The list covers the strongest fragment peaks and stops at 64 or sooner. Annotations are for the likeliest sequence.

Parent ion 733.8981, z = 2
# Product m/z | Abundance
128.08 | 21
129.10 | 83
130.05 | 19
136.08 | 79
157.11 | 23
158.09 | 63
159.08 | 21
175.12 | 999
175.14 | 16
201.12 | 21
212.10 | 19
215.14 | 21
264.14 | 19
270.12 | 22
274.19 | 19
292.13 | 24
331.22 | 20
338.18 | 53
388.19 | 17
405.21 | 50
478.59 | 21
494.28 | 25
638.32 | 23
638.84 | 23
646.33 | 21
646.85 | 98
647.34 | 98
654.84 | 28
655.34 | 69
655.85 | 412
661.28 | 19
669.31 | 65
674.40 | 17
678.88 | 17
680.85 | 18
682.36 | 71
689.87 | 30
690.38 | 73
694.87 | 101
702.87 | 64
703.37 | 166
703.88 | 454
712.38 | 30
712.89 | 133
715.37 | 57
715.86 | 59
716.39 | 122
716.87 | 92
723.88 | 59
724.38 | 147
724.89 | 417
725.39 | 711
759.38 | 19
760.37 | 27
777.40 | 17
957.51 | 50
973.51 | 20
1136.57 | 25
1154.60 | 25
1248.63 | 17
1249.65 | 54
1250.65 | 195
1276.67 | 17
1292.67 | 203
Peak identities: none made
Rank 1: no peptide assigned

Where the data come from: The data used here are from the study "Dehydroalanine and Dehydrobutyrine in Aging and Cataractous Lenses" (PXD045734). Taxonomy: Homo sapiens. Conditions of this sample: material: lens fiber cells; extract: urea-insoluble fraction; lens region: inner nucleus. The proteins had been digested by trypsin. Setup: Q Exactive, HCD.